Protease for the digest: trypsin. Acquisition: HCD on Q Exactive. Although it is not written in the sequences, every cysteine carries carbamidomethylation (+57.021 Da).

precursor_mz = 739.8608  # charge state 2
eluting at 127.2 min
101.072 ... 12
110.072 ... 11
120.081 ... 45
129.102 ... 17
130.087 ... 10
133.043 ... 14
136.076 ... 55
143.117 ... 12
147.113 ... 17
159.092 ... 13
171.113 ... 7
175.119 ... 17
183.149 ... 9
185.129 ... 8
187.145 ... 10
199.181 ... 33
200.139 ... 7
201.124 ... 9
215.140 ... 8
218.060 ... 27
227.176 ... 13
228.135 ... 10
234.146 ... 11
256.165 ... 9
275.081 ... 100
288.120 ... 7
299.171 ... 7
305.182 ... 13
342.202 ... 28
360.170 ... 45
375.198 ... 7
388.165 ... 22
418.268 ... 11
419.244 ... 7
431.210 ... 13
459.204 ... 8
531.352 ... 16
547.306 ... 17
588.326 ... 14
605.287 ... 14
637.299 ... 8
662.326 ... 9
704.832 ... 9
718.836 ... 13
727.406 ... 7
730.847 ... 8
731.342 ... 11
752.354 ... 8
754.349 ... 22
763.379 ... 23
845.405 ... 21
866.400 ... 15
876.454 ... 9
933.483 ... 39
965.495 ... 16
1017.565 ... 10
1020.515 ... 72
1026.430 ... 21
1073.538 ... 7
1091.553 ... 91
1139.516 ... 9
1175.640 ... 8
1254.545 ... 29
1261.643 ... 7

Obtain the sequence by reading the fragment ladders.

Precursor: m/z 739.8608; charge: 2+; neutral mass: 1477.707 Da.

y series (read from the C-terminus; start 19.018, water plus a proton):
y1 175.119: +156.101 = R
y3 419.244: +244.125 = a gap consistent with F + P, or L/I + M
y4 547.306: +128.062 = Q
y5 662.326: +115.020 = D
y6 763.379: +101.053 = T
y7 876.454: +113.075 = L/I
y8 933.483: +57.029 = G
y9 1020.515: +87.032 = S
y10 1091.553: +71.038 = A
Step from the final y ion to the whole peptide (MH+): 387.16 = unidentified residues

b series, reading in from the N-terminus, initial value a proton (1.007):
b2 218.060: +217.053 = a gap consistent with C(+57.02) + G
b3 275.081: +57.021 = G
b4 388.165: +113.084 = L/I
b5 459.204: +71.039 = A

That gives [217.053]GLASGLTDQ[244.125]R; these steps do not settle the rest. Each L may be isoleucine.

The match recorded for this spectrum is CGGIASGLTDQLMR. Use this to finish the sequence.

217.053: C(cam)G, 217.052 by calculation
244.125: LM, 244.125 by calculation
Calculated mass 1477.702 Da; observed 1477.707 Da.

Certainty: 99%
Assigned peaks:
101.072	Imm-Q
133.043	a1
143.117	int GI-CO
171.113	int GI
175.119	y1
185.129	int IA
187.145	int LT-CO
215.140	int LT
218.060	b2
228.135	int GGI
275.081	b3
299.171	int GGIA
360.170	a4
388.165	b4
419.244	y3
431.210	a5
459.204	b5
547.306	y4
662.326	y5
730.847	p-H2O^2
731.342	p-NH3^2
763.379	y6
876.454	y7
933.483	y8
1020.515	y9
1073.538	y10-H2O
1091.553	y10